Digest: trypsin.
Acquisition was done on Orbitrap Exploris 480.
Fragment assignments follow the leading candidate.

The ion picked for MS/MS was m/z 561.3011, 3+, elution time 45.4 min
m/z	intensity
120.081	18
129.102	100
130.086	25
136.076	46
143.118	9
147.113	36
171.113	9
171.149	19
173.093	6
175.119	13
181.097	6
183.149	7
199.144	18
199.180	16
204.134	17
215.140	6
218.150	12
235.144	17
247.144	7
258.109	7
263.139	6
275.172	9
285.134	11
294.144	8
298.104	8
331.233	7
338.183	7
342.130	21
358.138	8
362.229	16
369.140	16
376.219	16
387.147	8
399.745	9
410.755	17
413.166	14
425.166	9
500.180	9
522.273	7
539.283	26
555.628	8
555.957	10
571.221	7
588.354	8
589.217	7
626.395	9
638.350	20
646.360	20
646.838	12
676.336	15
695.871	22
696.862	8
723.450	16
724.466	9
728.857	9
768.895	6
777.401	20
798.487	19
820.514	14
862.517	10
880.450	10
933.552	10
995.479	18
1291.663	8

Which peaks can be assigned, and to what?
147.11 y1 +K; 218.15 y2 +A; 331.23 y3 +I; 862.52 y7; 933.55 y8 +A; 1291.66 y11 +NDE; 695.87 y12²⁺ +V; 777.40 y13²⁺ +Y; 676.34 b11²⁺; 129.10 y1-H2O; 130.09 y1-NH3; 768.90 y13-NH3²⁺; 555.63 p-NH3³⁺; 120.08 imm(F); 136.08 imm(Y); 555.96 p-NH3³⁺+i

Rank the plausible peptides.
KYVNDEAFIRDIAK
Posterior probability: 0.99

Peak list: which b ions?
b11.

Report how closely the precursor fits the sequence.
We calculate m/z 561.3018, so the error is -1.2 ppm.

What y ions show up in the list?
y1, y2, y3, y7, y8, y11, y12 and y13.